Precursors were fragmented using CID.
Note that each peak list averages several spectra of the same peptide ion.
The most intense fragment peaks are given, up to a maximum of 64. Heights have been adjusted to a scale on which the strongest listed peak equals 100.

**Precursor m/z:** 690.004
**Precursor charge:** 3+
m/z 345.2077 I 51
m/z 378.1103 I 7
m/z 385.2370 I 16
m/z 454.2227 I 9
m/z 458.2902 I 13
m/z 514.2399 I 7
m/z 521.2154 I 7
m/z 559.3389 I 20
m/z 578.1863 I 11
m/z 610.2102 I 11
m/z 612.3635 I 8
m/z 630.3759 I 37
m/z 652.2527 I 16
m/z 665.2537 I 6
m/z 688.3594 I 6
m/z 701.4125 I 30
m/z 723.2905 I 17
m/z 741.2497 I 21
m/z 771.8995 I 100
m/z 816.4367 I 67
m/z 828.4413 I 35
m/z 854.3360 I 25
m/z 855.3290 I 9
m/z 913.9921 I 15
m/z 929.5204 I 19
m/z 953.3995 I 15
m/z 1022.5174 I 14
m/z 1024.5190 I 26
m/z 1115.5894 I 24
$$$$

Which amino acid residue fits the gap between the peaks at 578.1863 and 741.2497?
Subtraction gives 163.0634, which matches the residue mass of tyrosine (Y) (163.0633).

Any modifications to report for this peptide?
Nope.

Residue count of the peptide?
Number of residues: 19.

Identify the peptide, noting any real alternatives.
1) AMMDEYLVGEIDAATIPTK [0.99]

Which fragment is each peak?
345.2077 y3
378.1103 internal MMD
458.2902 y4
521.2154 internal DEYL
559.3389 y5
578.1863 b5
612.3635 y6-H2O
630.3759 y6
701.4125 y7
741.2497 b6
816.4367 y8
854.3360 b7
855.3290 b7 13C
929.5204 y9
953.3995 b8
1115.5894 y11

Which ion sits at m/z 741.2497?
At m/z 741.2497 the ion is b6, which denotes the first 6 residues (AMMDEY), charge 1+.

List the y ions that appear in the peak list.
y3, y4, y5, y6, y7, y8, y9 and y11.